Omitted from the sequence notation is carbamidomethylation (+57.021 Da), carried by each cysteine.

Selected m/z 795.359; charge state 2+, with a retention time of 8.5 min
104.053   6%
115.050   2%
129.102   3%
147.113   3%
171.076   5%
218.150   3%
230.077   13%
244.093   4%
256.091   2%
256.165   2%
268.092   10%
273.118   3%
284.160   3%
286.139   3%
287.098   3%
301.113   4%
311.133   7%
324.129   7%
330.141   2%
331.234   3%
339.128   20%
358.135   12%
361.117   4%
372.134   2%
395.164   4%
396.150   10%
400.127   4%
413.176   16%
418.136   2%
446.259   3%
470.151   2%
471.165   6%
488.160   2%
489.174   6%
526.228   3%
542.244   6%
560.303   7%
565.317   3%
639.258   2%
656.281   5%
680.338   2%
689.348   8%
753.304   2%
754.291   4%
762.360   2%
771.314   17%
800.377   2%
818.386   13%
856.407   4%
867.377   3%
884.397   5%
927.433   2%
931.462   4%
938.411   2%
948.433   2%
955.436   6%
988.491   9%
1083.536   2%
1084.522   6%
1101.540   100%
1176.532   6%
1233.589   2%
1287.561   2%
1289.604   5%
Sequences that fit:
  GGDAGMP(ox)GIEENDLAK, probability 0.99
Modifications: oxidation on P7 | Bonds covered: 14 of 15
Peak identities:
imm. M: 104.053
b2: 115.050
y1-H2O: 129.102
y1: 147.113
P(ox)G internal: 171.076
y2: 218.150
b3: 230.077
EN internal: 244.093
a4: 273.118
P(ox)GI internal: 284.160
b4: 301.113
a5: 330.141
y3: 331.234
b5: 358.135
y4: 446.259
b6-H2O: 471.165
EEND internal: 488.160
b6: 489.174
P(ox)GIEE internal: 542.244
y5: 560.303
y6: 689.348
y7-H2O: 800.377
y7: 818.386
y8: 931.462
y9: 988.491
y10-H2O: 1083.536
y10-NH3: 1084.522
y10: 1101.540
y12: 1289.604

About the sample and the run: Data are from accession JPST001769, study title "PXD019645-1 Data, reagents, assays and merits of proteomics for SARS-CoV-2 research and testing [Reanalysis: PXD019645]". Digestion: trypsin. Acquired on Orbitrap Fusion Lumos.